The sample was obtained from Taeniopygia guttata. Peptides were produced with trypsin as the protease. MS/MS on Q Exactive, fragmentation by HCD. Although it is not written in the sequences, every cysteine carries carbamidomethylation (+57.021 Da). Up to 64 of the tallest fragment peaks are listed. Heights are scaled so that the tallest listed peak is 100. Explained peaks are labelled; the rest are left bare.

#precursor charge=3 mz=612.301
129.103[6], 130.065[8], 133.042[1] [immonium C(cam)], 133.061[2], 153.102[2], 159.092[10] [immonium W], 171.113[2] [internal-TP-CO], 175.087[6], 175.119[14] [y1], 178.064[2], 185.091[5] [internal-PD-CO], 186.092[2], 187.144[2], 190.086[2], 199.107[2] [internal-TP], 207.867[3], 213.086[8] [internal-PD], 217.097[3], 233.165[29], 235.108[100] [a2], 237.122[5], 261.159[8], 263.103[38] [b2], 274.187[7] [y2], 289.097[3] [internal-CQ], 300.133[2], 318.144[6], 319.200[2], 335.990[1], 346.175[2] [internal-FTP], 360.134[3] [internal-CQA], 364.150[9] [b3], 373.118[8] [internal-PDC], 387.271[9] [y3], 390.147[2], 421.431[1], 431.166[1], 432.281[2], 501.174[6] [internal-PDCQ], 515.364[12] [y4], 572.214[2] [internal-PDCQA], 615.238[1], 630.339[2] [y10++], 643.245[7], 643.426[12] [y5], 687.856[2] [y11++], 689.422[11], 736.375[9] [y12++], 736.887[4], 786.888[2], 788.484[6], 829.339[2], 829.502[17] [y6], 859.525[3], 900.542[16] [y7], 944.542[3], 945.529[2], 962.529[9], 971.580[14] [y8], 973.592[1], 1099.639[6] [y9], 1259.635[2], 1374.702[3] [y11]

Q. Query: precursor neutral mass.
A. Neutral mass = 3 × (m/z − 1.00728) = 1833.881 Da.

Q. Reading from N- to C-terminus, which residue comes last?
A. Arginine [R].

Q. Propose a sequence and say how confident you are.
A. DFTPDCQAAWQKLVR
Chance of being right: 0.99

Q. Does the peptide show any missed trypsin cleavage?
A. Count: 1. Location: after K12.

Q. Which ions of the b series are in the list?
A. b2 and b3.

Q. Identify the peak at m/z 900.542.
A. m/z 900.542 is y7: the last 7 residues (AWQKLVR), charge 1+.

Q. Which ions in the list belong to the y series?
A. y1, y2, y3, y4, y5, y6, y7, y8, y9, y10, y11 and y12.